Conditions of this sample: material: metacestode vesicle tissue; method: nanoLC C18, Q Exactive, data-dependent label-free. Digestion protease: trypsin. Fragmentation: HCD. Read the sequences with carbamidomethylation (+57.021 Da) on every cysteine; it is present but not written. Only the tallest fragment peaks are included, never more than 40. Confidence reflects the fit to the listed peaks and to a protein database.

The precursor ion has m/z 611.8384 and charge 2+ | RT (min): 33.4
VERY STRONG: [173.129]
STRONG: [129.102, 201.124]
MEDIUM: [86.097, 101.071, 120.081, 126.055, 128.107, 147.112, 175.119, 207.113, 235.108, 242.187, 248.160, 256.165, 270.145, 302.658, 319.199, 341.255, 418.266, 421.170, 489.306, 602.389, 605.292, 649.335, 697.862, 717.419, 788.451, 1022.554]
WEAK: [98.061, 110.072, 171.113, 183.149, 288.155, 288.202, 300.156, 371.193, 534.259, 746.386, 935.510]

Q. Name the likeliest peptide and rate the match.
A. TVSFADIAVATK - very strong, 99%

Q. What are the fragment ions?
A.
a(2)	173.129
y(1)-H2O	129.102
b(2)	201.124
int. SF-CO	207.113
y(10)	1022.554
y(8)	788.451
y(3)	319.199
imm(F)	120.081
imm(L/I)	86.097
y(5)	489.306
int. SF	235.108
y(7)	717.419
y(4)	418.266
y(2)	248.160
int. SFAD	421.170
b(3)-H2O	270.145
y(1)	147.112
y(6)	602.389
int. ADI	300.156
y(9)	935.510
int. ADIA	371.193
b(3)	288.155
int. AV	171.113